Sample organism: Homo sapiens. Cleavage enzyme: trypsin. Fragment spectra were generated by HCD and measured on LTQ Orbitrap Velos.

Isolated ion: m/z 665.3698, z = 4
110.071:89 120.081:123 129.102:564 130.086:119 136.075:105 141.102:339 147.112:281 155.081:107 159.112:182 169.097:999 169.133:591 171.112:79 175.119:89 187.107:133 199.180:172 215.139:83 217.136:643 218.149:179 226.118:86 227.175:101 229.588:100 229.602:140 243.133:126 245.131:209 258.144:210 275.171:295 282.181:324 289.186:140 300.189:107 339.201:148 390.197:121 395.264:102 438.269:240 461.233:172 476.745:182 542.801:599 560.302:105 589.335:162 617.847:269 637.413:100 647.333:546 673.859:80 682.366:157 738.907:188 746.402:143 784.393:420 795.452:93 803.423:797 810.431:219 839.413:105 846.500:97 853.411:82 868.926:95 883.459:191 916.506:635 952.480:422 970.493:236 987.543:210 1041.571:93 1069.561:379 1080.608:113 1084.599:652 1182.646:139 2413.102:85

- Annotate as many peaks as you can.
  147.112 (y1), 218.149 (y2), 289.186 (y3), 846.500 (y9), 1080.608 (y11), 589.335 (y12++), 617.847 (y13++), 682.366 (y14++), 738.907 (y15++), 795.452 (y16++), 784.393 (b7), 883.459 (b8), 970.493 (b9), 1069.561 (b10), 1182.646 (b11), 129.102 (y1-H2O), 130.086 (y1-NH3), 673.859 (y14-NH3++), 952.480 (b9-H2O), 476.745 (b9-H2O++), 1041.571 (a10), 282.181 (int. LVS-H2O), 300.189 (int. LVS), 110.071 (Imm-H)

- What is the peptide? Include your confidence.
  NSDRTPLVSVLLEGPPHSGKTALAAK - near certain

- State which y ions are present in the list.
  y1, y2, y3, y9, y11, y12, y13, y14, y15 and y16.

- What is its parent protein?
  Vesicle-fusing ATPase (NSF, P46459), residues 530 to 555.

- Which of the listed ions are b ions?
  b7, b8, b9, b10 and b11.